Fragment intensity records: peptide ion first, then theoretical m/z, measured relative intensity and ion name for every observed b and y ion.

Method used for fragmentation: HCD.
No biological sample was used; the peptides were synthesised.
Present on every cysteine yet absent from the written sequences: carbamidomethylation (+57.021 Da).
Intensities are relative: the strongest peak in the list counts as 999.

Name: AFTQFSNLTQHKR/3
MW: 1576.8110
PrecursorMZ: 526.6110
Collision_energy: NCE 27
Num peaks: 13
175.119 57 y1
219.113 169 b2
320.160 40 b3
448.757 23 y7++
492.273 110 y8++
565.807 418 y9++
568.331 24 y4
629.836 206 y10++
680.360 999 y11++
753.894 41 y12++
782.463 30 y6
983.538 37 y8
1130.607 25 y9

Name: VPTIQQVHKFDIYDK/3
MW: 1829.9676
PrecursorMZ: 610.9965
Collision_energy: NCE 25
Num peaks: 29
147.113 66 y1
197.128 138 b2
262.140 45 y2
298.176 34 b3
411.260 10 b4
425.203 28 y3
452.256 12 b8++
464.742 26 y7++
516.303 40 b9++
533.272 59 y8++
538.287 73 y4
582.806 34 y9++
589.838 9 b10++
646.835 39 y10++
647.351 61 b11++
653.314 9 y5
667.377 35 b6
703.893 8 b12++
710.865 189 y11++
766.446 9 b7
767.407 300 y12++
785.425 24 b13++
800.383 79 y6
817.930 999 y13++
842.938 91 b14++
866.457 716 y14++
903.505 9 b8
928.477 51 y7
1065.536 42 y8

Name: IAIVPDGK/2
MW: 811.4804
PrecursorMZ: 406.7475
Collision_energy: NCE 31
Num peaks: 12
147.113 13 y1
185.128 242 b2
204.134 234 y2
208.611 6 y4++
258.145 2 y5++
298.213 46 b3
319.161 76 y3
397.281 2 b4
416.214 999 y4
515.282 158 y5
628.366 85 y6
699.404 111 y7

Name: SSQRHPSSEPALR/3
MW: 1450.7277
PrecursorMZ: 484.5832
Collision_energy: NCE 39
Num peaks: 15
175.119 538 y1
228.650 84 y4++
288.203 73 y2
298.649 77 b5++
359.240 117 y3
390.691 96 b7++
428.730 179 y8++
456.293 999 y4
459.231 810 b4
596.290 707 b5
639.339 154 y11++
672.367 440 y6
682.855 93 y12++
759.400 603 y7
856.452 235 y8

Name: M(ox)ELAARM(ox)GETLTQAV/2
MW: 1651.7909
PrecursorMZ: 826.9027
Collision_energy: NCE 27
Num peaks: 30
118.086 120 y1
189.123 110 y2
277.085 381 b2
317.182 307 y3
390.169 450 b3
418.230 286 y4
446.704 13 b8++
461.206 190 b4
511.226 107 b9++
531.314 46 y5
532.244 86 b5
561.750 764 b10++
618.292 365 b11++
632.361 29 y6
668.815 694 b12++
688.345 115 b6
732.845 579 b13++
768.363 999 b14++
835.380 77 b7
892.402 43 b8
965.461 19 y9
1021.444 300 b9
1121.562 61 y10
1122.492 291 b10
1192.599 101 y11
1235.576 554 b11
1263.636 105 y12
1336.624 374 b12
1376.720 37 y13
1464.682 32 b13

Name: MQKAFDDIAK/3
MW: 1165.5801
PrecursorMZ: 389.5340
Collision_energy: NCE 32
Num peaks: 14
147.113 999 y1
218.150 462 y2
260.106 65 b2
331.234 238 y3
388.201 47 b3
446.261 242 y4
454.248 70 y8++
459.238 66 b4
561.288 206 y5
606.307 32 b5
708.356 174 y6
779.393 259 y7
836.361 42 b7
907.488 30 y8

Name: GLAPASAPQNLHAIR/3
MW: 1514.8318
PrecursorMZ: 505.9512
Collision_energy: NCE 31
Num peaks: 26
171.113 486 b2
175.119 65 y1
242.150 121 b3
248.653 49 y4++
288.203 36 y2
305.195 21 y5++
339.203 8 b4
359.240 113 y3
362.217 10 y6++
410.240 7 b5
426.246 130 y7++
474.772 999 y8++
496.299 228 y4
510.291 183 y9++
553.807 292 y10++
589.325 315 y11++
609.383 61 y5
637.852 252 y12++
673.370 35 y13++
723.426 126 y6
851.485 52 y7
948.537 445 y8
1019.574 50 y9
1020.547 25 b11
1106.607 91 y10
1177.644 37 y11

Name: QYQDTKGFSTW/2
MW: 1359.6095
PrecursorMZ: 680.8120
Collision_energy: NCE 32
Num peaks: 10
205.097 903 y1
292.129 999 b2
306.145 239 y2
393.177 51 y3
578.767 45 b10++
597.267 41 y5
725.362 115 y6
826.409 120 y7
941.436 138 y8
968.447 40 b8

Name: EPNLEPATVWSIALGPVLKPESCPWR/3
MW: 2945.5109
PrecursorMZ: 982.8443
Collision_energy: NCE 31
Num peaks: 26
175.119 334 y1
227.103 170 b2
341.146 233 b3
454.230 403 b4
458.251 255 y3
583.272 324 b5
684.858 227 y11++
705.314 186 y5
713.369 176 y12++
769.911 114 y13++
805.430 95 y14++
861.972 100 y15++
905.488 208 y16++
931.409 999 y7
951.478 209 b9
998.527 371 y17++
1048.062 106 y18++
1059.504 293 y8
1098.585 168 y19++
1172.588 166 y9
1247.152 144 y22++
1368.709 477 y11
1386.707 138 b25++
1425.731 803 y12
1538.815 259 y13
1609.852 265 y14

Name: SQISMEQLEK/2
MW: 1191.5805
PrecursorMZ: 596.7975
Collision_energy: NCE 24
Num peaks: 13
147.113 59 y1
216.098 999 b2
276.155 17 y2
329.182 164 b3
389.239 40 y3
489.252 32 y8++
517.298 34 y4
553.282 19 y9++
646.341 72 y5
777.381 151 y6
804.356 18 b7
864.413 816 y7
977.497 811 y8